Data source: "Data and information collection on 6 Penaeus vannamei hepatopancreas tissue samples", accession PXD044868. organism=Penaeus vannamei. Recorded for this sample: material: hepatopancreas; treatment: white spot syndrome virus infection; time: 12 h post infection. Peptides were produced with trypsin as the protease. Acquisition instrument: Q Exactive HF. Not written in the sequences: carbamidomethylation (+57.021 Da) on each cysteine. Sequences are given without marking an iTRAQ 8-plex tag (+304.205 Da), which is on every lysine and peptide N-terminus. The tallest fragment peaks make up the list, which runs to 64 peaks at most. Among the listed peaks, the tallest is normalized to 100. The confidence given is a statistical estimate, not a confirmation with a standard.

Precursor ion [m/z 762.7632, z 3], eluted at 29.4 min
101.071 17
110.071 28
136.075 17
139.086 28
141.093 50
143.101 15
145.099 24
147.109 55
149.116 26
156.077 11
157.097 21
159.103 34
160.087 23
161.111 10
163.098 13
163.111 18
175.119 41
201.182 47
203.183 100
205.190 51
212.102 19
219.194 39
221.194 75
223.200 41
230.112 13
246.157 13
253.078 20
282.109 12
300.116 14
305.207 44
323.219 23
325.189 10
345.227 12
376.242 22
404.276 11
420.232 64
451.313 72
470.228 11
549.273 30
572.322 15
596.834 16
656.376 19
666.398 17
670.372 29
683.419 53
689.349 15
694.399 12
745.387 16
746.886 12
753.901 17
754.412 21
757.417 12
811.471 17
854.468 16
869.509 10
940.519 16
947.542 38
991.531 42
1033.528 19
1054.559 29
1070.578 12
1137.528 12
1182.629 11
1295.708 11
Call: DEPNKFPGVNEK 0.98
Modified residues: only the fixed ones | Formula: C81[13C]21H164N25[15N]3O30 | Share of listed intensity explained: 16% | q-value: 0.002 | Protein match: Apple domain-containing protein (C7M84_019268, A0A423SF89) | Residues: 505-516 | Organism: Penaeus vannamei | Specificity: one end was not made by the enzyme | Order taken from the database: P3-K5, P7-V9, N10-E11
Marked peaks: y1 (451.313) | y3 (694.399) | y6 (947.542) | y10++ (869.509) | b1 (420.232) | b2 (549.273) | b5++ (596.834) | b6++ (670.372)